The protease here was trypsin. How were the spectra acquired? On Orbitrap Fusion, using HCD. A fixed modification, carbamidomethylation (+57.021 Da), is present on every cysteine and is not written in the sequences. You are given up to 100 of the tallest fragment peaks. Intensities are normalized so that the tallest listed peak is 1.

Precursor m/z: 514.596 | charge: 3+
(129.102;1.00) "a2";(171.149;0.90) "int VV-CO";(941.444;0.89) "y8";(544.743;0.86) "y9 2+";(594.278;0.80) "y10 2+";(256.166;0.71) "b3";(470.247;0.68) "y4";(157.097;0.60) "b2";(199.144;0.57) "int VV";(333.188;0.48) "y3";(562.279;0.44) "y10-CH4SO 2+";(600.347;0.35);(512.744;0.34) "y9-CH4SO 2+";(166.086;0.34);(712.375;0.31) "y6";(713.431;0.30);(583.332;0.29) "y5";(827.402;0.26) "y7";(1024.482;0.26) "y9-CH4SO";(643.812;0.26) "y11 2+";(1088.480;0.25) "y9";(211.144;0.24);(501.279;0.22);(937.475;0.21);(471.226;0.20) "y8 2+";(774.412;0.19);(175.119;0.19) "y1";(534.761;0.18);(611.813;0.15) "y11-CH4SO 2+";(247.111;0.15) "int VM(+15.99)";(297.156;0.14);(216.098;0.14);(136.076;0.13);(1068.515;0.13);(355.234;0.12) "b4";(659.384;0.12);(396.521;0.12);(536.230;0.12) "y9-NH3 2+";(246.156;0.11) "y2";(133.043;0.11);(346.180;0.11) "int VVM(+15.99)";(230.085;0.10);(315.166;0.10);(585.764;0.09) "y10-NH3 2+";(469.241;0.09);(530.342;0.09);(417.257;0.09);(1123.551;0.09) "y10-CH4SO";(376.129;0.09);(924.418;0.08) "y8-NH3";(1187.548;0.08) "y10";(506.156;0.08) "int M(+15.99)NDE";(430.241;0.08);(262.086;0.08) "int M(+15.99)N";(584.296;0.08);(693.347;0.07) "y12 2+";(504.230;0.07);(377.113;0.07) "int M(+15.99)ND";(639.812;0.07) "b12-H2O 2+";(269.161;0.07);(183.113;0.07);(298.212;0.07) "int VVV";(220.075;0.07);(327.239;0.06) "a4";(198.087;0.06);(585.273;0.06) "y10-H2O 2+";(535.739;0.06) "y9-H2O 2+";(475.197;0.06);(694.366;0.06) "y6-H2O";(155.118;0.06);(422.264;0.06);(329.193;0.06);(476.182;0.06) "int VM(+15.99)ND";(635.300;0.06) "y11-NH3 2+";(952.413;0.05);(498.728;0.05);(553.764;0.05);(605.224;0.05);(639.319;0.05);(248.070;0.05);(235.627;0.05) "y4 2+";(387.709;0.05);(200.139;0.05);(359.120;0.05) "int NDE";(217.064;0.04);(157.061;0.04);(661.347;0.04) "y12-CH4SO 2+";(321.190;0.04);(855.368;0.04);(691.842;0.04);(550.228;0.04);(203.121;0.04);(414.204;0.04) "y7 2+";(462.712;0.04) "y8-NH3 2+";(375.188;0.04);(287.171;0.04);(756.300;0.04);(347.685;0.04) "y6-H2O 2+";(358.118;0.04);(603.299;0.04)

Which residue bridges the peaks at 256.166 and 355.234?
Observed 99.068, residue mass 99.068, matched to valine (V).

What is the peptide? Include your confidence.
- GVVVVM(+15.99)NDEIHSAR [confident, 99%]
Probable co-eluting peptide: CSQVMYDEINKR/3 at m/z 514.91, with b2 248.070, b3 376.129, y3 417.257, b4 475.197, y4 530.342, y5 659.384, y6 774.412, y7 937.475, y8 1068.515